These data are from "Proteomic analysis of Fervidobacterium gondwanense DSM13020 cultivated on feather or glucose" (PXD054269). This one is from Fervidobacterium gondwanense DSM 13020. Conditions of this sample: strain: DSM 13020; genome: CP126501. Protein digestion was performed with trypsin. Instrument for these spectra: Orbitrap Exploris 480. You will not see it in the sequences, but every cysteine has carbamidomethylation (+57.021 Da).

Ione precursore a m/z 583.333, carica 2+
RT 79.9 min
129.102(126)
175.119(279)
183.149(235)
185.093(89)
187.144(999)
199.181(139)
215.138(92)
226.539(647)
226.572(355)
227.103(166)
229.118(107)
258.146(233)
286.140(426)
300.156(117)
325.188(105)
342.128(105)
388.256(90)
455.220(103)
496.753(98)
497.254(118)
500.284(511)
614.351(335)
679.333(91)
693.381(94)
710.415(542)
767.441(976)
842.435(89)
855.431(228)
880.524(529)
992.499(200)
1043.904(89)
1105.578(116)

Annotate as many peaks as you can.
[(175.12, "y1"), (500.28, "y4"), (710.42, "y6"), (767.44, "y7"), (880.52, "y8"), (286.14, "b3"), (258.15, "a3"), (229.12, "internal ID")]

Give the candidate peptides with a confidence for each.
DGILGPIPIDR (0.99)

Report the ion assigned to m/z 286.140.
The ion at m/z 286.140 is b3, corresponding to the first 3 residues (DGI), charge 1+.

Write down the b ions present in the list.
b3.

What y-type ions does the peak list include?
y1, y4, y6, y7 and y8.

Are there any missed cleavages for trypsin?
The peptide contains none.